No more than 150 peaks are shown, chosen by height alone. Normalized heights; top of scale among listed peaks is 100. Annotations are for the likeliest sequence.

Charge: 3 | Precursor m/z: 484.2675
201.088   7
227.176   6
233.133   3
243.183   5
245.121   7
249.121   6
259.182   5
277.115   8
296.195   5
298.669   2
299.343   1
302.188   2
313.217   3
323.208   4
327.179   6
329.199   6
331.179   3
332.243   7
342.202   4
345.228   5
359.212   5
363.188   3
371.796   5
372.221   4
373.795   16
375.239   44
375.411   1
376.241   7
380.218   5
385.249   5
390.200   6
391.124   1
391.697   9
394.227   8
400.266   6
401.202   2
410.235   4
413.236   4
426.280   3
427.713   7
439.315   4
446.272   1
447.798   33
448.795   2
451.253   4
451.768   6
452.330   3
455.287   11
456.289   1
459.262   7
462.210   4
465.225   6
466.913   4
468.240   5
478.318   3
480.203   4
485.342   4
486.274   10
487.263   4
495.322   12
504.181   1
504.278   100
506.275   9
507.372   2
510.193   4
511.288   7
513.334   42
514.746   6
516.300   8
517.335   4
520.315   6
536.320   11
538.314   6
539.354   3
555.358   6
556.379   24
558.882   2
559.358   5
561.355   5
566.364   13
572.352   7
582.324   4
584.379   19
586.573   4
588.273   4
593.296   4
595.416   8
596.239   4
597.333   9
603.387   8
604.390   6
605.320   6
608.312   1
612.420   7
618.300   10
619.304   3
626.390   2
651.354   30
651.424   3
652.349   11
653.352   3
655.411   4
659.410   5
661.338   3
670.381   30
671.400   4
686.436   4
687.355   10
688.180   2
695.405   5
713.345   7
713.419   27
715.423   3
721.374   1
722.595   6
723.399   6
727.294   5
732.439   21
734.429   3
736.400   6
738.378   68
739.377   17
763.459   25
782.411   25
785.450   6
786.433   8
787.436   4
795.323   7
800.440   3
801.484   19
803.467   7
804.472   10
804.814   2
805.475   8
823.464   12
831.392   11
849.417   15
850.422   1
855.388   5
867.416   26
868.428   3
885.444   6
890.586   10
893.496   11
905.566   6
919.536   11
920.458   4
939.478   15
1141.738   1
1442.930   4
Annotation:
504.278 → y4
738.378 → y6
375.239 → y3
513.334 → b5
651.354 → y5
713.419 → b7
867.416 → y7
556.379 → a6
584.379 → b6
739.377 → y6+i
849.417 → y7-H2O
566.364 → b6-H2O
495.322 → b5-H2O
486.274 → y4-H2O
376.241 → y3+i
245.121 → y2-NH3
390.200 → internal FEI
695.405 → b7-H2O
296.195 → b3-NH3
920.458 → y8-H2O
485.342 → a5
800.440 → b8
401.202 → internal SIAE
850.422 → y7-H2O+i
Best candidate: KAISIAESFEISR (99%)
Elemental formula: C64H107N17O21
Precursor error: -1.4 ppm
Intensity explained: 38%
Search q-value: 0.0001
Protein's organism: Flavobacterium johnsoniae
Observed mass: 1449.781 Da
Residues whose order the peaks leave open: K1-I5, I11-R13

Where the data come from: Taxonomy: Flavobacterium johnsoniae. Protease used: trypsin. Data acquired on timsTOF Pro.